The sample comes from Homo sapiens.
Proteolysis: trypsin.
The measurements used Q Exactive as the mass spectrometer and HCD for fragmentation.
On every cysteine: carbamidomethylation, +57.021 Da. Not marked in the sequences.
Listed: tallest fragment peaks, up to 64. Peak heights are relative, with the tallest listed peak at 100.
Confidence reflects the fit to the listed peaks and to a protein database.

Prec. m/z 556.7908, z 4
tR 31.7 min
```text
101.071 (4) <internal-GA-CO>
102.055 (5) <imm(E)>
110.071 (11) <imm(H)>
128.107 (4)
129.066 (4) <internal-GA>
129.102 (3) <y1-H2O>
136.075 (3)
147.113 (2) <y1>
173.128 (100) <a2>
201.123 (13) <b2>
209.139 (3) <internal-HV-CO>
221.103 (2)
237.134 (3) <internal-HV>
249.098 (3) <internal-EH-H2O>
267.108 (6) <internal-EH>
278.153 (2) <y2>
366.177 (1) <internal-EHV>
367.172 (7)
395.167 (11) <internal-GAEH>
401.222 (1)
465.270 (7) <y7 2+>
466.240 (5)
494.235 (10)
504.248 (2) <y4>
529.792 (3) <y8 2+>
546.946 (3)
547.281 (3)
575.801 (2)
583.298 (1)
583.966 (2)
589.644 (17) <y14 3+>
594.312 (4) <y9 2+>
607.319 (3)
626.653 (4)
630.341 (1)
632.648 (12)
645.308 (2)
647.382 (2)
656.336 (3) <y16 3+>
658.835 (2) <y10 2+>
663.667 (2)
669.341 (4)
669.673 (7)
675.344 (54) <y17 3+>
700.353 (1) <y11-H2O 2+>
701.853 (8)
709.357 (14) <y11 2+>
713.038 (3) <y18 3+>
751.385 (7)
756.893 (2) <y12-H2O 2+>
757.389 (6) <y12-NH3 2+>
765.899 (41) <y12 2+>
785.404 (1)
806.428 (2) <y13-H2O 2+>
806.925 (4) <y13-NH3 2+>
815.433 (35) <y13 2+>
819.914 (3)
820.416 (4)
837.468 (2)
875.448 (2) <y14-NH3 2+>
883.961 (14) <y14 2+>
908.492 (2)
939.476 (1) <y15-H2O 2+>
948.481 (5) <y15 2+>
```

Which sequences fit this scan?
SLGAEHVITEEELRRPEMK
Conf.: near certain

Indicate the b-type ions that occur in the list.
b2.

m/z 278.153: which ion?
The ion observed at m/z 278.153 is y2. It represents the last 2 residues (MK), charge 1+.

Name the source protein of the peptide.
Enoyl-[acyl-carrier-protein] reductase, mitochondrial (MECR, Q9BV79), residues 230 to 248.

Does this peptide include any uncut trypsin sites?
The sequence shows 1: after R14.